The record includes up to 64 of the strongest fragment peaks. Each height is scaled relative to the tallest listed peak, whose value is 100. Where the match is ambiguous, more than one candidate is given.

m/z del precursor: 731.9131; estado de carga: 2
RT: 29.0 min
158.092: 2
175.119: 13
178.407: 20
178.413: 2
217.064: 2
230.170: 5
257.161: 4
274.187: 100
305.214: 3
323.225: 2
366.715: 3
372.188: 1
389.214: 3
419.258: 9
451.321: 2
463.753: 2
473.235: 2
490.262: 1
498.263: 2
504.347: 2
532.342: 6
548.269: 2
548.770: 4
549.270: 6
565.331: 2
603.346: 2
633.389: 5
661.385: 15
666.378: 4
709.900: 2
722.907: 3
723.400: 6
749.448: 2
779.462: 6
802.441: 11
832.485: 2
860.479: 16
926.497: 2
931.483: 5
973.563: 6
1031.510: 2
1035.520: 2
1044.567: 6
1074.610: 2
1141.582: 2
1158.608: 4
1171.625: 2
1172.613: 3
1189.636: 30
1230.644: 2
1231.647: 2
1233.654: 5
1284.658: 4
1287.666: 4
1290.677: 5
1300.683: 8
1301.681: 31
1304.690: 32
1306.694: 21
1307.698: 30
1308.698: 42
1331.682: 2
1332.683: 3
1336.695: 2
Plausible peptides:
1. (+304.21)-NLEAQITDVR, secure, 99%
Formula: C56[13C]7H108N16[15N]2O21 | Monoisotopic mass: 1461.8112 Da | Precursor error: +0.3 ppm | Backbone bonds with an ion: 8 of 9 | Protein match: Keratin, type I cytoskeletal 9 (KRT9, P35527) | Taxon: Homo sapiens | Neutral mass: 1461.812 Da | Termini: one end was not made by the enzyme | Residues the ladder does not order: A4-Q5
Assignments: 158.092 = y1-NH3, 175.119 = y1, 257.161 = y2-NH3, 274.187 = y2, 305.214 = tag ion, 372.188 = y3-NH3, 389.214 = y3, 419.258 = b1, 473.235 = y4-NH3, 490.262 = y4, 504.347 = a2, 532.342 = b2, 603.346 = y5, 633.389 = a3, 661.385 = b3, 722.907 = p-H2O++, 723.400 = p-NH3++, 802.441 = y7, 832.485 = a5, 860.479 = b5, 931.483 = y8, 973.563 = b6, 1044.567 = y9, 1074.610 = b7, 1171.625 = b8-H2O, 1172.613 = b8-NH3, 1189.636 = b8

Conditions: Material from Homo sapiens was analysed. Experimental condition: strain: HCT116; material: cell lysate; extract: soluble fraction after 48-58 °C heat gradient; multiplexed treatments: water control, O-acetyl-ADP-ribose, ADP-ribose, nicotinamide, NAD, AMP (1 mM each). Peptides were produced with trypsin as the protease. Mass spectrometer: Orbitrap Fusion Lumos. Fragmentation method: HCD.